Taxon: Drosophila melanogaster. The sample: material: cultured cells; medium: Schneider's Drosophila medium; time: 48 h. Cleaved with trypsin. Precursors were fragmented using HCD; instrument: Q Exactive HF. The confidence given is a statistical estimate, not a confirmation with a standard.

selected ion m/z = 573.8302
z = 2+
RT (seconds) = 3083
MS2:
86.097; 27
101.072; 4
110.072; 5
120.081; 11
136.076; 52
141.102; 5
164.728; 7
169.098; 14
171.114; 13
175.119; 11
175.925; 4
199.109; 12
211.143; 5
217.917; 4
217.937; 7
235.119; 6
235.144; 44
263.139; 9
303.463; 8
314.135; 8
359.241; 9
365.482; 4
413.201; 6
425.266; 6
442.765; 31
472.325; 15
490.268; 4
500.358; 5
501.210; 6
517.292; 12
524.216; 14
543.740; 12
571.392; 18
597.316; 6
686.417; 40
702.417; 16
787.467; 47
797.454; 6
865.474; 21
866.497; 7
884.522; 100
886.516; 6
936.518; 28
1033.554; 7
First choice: VYPTDVLAIR
Certainty: 99%
Theoretical neutral mass: 1145.6445 Da
Error: +1.2 ppm
Cleavages seen: 7 of 9
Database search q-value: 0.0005
Measured neutral mass: 1145.646 Da
Assignments:
* 175.119 = y1
* 359.241 = y3
* 472.325 = y4
* 571.392 = y5
* 686.417 = y6
* 787.467 = y7
* 884.522 = y8
* 442.765 = y8²⁺
* 263.139 = b2
* 235.144 = a2
* 171.114 = int PT-CO
* 199.109 = int PT
* 314.135 = int PTD
* 413.201 = int PTDV
* 86.097 = L/I immonium
* 136.076 = Y immonium